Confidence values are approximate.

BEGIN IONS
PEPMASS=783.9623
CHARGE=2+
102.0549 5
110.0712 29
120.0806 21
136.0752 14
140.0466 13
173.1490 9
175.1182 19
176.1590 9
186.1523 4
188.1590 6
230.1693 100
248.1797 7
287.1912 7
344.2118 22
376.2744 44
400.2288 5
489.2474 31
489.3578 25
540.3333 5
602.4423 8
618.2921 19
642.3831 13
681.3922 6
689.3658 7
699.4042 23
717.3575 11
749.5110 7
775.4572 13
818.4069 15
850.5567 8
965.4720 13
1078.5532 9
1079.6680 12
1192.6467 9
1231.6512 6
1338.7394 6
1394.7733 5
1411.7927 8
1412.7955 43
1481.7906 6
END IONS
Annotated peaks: 102.0549 [imm E], 120.0806 [imm F], 230.1693 [intact tag], 287.1912 [b1], 376.2744 [y1], 489.2474 [b3], 489.3578 [y2], 602.4423 [y3], 618.2921 [b4], 689.3658 [a5], 717.3575 [b5], 749.5110 [y4], 818.4069 [b6], 850.5567 [y5], 965.4720 [b7], 1078.5532 [b8]
Peptide call: [TMT6plex]-GSDEVTFILK[TMT6plex]
Est. probability: 0.99
Competing matches: none found
Monoisotopic mass: 1565.9071 Da
Matched intensity: 53%
Bond coverage: 8 of 9
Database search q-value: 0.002
Source protein: Vitellogenin (NEMVEDRAFT_v1g205229, A7S177)
Organism: Nematostella vectensis
Measured neutral mass: 1565.910 Da
Residues whose order the peaks leave open: S2-D3

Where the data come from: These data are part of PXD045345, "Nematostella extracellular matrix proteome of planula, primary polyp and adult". Organism: Nematostella vectensis. The sample: material: decellularized mesoglea (extracellular matrix). Digested with trypsin. Instrument of acquisition: Q Exactive.